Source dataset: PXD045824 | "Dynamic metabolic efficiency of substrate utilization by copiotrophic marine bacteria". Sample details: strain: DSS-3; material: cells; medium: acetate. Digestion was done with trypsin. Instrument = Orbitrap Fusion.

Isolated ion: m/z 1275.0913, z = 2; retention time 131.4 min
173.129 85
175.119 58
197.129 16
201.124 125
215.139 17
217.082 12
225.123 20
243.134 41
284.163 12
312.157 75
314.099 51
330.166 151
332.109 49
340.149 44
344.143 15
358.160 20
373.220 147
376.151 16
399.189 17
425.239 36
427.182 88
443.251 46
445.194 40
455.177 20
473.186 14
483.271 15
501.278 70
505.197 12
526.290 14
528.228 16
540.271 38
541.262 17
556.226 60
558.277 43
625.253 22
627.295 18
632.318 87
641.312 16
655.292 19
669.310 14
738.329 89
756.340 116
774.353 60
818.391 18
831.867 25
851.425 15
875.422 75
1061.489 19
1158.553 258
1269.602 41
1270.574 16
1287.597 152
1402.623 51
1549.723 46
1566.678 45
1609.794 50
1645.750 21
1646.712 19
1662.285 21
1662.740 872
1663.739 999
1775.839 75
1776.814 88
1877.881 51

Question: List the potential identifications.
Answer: SIELDDTLPYDEPWGWMQPTR
Estimated probability: 99%

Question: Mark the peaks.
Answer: 1663.739 y13 M+1; 1662.740 y13; 1158.553 y9; 1287.597 y10; 330.166 b3; 373.220 y3; 201.124 b2; 756.340 b7-18; 632.318 y5; 173.129 a2; 1775.839 y14; 875.422 y7; 312.157 b3-18; 501.278 y4; 774.353 b7; 175.119 y1; 314.099 DDT-18 internal; 1402.623 y11; 332.109 DDT internal; 443.251 b4; 340.149 ELD-18 internal; 558.277 b5; 243.134 IE internal; 445.194 LDDT internal; 540.271 b5-18; 425.239 b4-18; 831.867 y13(2+); 358.160 ELD internal; 225.123 IE-18 internal; 655.292 b6-18; 818.391 y6; 215.139 TL internal; 376.151 PYD internal; 1270.574 y10-17; 197.129 TL-18 internal; 344.143 LDD internal; 483.271 y4-18; 473.186 ELDD internal; 505.197 PYDE internal; 217.082 DT internal

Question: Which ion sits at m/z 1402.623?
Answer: m/z: 1402.623 | Ion: y11 | Description: the last 11 residues (DEPWGWMQPTR), charge 1+